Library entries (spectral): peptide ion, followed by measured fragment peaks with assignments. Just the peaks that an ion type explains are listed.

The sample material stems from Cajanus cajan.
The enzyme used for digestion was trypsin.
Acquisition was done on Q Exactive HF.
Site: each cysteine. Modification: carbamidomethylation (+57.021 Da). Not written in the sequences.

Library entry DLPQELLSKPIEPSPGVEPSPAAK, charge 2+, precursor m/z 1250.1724
(216.1343,6%) (internal SK)
(226.1186,28%) (internal PQ)
(355.1614,69%) (internal PQE)
(386.2400,37%) (y4)
(424.2190,7%) (internal PSPAA)
(468.2450,45%) (internal LPQE)
(552.3148,7%) (y6-H2O)
(570.3247,70%) (y6)
(581.3293,25%) (internal PQELL)
(583.2721,26%) (b5)
(668.3612,9%) (a6)
(678.3484,6%) (b6-H2O)
(681.3583,17%) (y7-H2O)
(696.3593,28%) (b6)
(699.3709,7%) (y7)
(809.4413,20%) (b7)
(896.4760,7%) (b8)
(952.5129,32%) (y10)
(1024.5715,5%) (b9)
(1136.1150,17%) (y22++)
(1136.5990,60%) (y12)
(1265.6476,8%) (y13)
(1475.7751,100%) (y15)
(1603.8763,9%) (y16)
(1690.8955,19%) (y17)
(1803.9742,6%) (y18)
(1804.9814,7%) (y18 isotope)
Confidence in the match: very strong

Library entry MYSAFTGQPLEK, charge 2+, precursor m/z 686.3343
(130.0863,3%) (y1-NH3)
(131.0816,3%) (internal SA-CO)
(136.0757,32%) (imm. Y)
(147.1129,5%) (y1)
(159.0766,4%) (internal SA)
(183.1495,7%) (internal PL-CO)
(186.0879,2%) (internal GQ)
(211.1445,8%) (internal PL)
(219.1125,4%) (internal AF)
(221.1284,2%) (internal FT-CO)
(223.1077,5%) (internal YS-CO)
(233.0922,6%) (internal YS-H2O)
(249.1231,4%) (internal FT)
(251.1024,6%) (internal YS)
(258.1448,11%) (y2-H2O)
(267.1161,91%) (a2)
(276.1554,14%) (y2)
(287.1341,5%) (internal TGQ)
(295.1111,20%) (b2)
(304.1288,7%) (internal YSA-H2O)
(306.1436,5%) (internal SAF)
(322.1395,1%) (internal YSA)
(340.1866,20%) (internal PLE)
(364.1322,21%) (b3-H2O)
(382.1430,12%) (b3)
(389.2401,3%) (y3)
(434.2030,5%) (internal FTGQ)
(435.1685,6%) (b4-H2O)
(468.2818,5%) (y4-H2O)
(486.2921,100%) (y4)
(596.3414,2%) (y5-H2O)
(597.3243,5%) (y5-NH3)
(671.3734,22%) (y6)
(754.4077,1%) (y7-H2O)
(772.4190,33%) (y7)
(901.4751,3%) (y8-H2O)
(919.4877,28%) (y8)
(990.5253,13%) (y9)
(1059.5526,3%) (y10-H2O)
(1077.5570,34%) (y10)
(1240.6266,5%) (y11)
Confidence in the match: very strong

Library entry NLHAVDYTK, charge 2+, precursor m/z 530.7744
(130.0865,84%) (y1-NH3)
(136.0757,55%) (imm. Y)
(147.1131,98%) (y1)
(200.1395,100%) (a2)
(230.1502,10%) (y2-H2O)
(248.1610,37%) (y2)
(286.1395,25%) (internal AVD)
(347.1827,46%) (b3-H2O)
(365.1940,51%) (b3)
(411.2246,40%) (y3)
(417.2118,78%) (y7++)
(423.1986,65%) (internal HAVD)
(436.2314,32%) (b4)
(526.2499,35%) (y4)
(625.3190,43%) (y5)
(650.3257,30%) (b6)
(696.3580,100%) (y6)
(833.4156,58%) (y7)
Confidence in the match: very strong

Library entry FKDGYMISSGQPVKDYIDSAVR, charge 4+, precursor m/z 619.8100
(136.0757,58%) (imm. Y)
(145.0607,9%) (internal SG)
(147.0762,8%) (internal SS-CO)
(157.0607,8%) (internal SS-H2O)
(158.0923,7%) (y1-NH3)
(169.1334,39%) (internal PV-CO)
(175.0712,29%) (internal SS)
(175.1188,43%) (y1)
(186.0870,15%) (internal GQ)
(197.1286,15%) (internal PV)
(201.1234,7%) (internal IS)
(226.1180,7%) (internal QP)
(244.1292,7%) (internal KD)
(257.1606,8%) (y2-NH3)
(273.1190,11%) (internal SGQ)
(276.1700,14%) (b2)
(325.2227,12%) (internal PVK)
(336.1185,44%) (internal DGY)
(345.2240,11%) (y3)
(360.1519,16%) (internal SSGQ)
(391.1981,8%) (b3)
(432.2561,100%) (y4)
(440.2503,14%) (internal PVKD)
(464.2144,8%) (internal KDGY)
(467.1591,22%) (internal DGYM)
(533.7799,30%) (y9++)
(547.2836,89%) (y5)
(603.3164,9%) (internal PVKDY)
(611.2824,18%) (b5)
(631.8400,69%) (y11++)
(660.3679,28%) (y6)
(686.8649,7%) (y12-H2O++)
(687.3565,12%) (y12-NH3++)
(714.3293,8%) (a6)
(724.3109,9%) (b6-H2O)
(742.3232,60%) (b6)
(767.8965,23%) (y14++)
(802.9040,8%) (y15-NH3++)
(811.4127,67%) (y15++)
(823.4291,63%) (y7)
(827.4055,9%) (b15++)
(855.4058,14%) (b7)
(867.9560,14%) (y16++)
(938.4573,94%) (y8)
(1066.5522,65%) (y9)
(1165.6178,18%) (y10)
(1262.6746,79%) (y11)
Confidence in the match: very strong